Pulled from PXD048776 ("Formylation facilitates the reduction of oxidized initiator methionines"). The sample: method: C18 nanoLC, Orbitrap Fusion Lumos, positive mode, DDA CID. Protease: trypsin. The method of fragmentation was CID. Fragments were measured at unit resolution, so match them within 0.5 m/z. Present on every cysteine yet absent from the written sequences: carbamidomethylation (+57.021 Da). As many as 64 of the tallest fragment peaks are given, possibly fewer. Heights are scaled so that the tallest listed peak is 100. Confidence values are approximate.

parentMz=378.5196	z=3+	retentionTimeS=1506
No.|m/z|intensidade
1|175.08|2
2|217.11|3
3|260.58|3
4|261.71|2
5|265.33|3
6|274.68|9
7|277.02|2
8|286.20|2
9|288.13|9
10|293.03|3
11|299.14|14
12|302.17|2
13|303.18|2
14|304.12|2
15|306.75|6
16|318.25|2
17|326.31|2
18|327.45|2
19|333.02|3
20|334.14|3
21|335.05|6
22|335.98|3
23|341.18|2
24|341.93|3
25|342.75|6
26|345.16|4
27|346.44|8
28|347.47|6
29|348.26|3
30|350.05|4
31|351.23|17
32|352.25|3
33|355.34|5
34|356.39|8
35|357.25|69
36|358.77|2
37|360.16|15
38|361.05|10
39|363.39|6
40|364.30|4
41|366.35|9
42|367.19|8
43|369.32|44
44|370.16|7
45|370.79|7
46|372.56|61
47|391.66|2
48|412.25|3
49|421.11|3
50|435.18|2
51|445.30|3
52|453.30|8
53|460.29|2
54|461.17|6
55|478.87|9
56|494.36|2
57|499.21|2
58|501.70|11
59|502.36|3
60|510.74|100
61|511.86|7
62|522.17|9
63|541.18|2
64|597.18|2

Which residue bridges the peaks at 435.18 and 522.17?
The peaks are 86.99 apart, matching serine (S) with residue mass 87.03.

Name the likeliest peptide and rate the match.
#1 IDHVM[Oxidation]SM[Oxidation]LR: 99%

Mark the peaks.
y1+ (175.08), y2+ (288.13), y3+ (435.18), y4+ (522.17), y7++ (453.30), y8++ (510.74), y8-H2O++ (501.70), prec-H2O+++ (372.56)

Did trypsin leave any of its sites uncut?
The peptide contains none.

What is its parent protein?
4-alpha-glucanotransferase (malQ, P15977), residues 447 to 455.